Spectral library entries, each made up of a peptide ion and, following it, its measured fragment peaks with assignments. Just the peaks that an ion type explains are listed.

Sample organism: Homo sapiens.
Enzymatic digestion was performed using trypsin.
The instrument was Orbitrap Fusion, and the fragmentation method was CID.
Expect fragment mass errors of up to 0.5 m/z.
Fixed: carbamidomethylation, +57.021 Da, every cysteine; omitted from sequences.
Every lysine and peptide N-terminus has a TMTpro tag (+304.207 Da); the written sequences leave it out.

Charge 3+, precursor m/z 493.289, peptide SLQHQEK
mz: 354.84 intensity: 6 assignment: y3^2
mz: 385.80 intensity: 38 assignment: b4^2
mz: 423.42 intensity: 48 assignment: y4^2
mz: 449.92 intensity: 100 assignment: b5^2
mz: 451.37 intensity: 41 assignment: y1
mz: 452.30 intensity: 7 assignment: y1 isotope
mz: 505.48 intensity: 10 assignment: b2 or b6-H2O^2
mz: 514.29 intensity: 29 assignment: b6^2
mz: 562.40 intensity: 6 assignment: y2-H2O
mz: 580.41 intensity: 60 assignment: y2
mz: 581.43 intensity: 14 assignment: y2 isotope
mz: 633.47 intensity: 56 assignment: b3
mz: 634.45 intensity: 14 assignment: b3 isotope
mz: 691.49 intensity: 7 assignment: y3-NH3
mz: 708.46 intensity: 25 assignment: y3
mz: 709.42 intensity: 8 assignment: y3 isotope
mz: 770.51 intensity: 23 assignment: b4
mz: 771.54 intensity: 7 assignment: b4 isotope
Chance of being right: 99%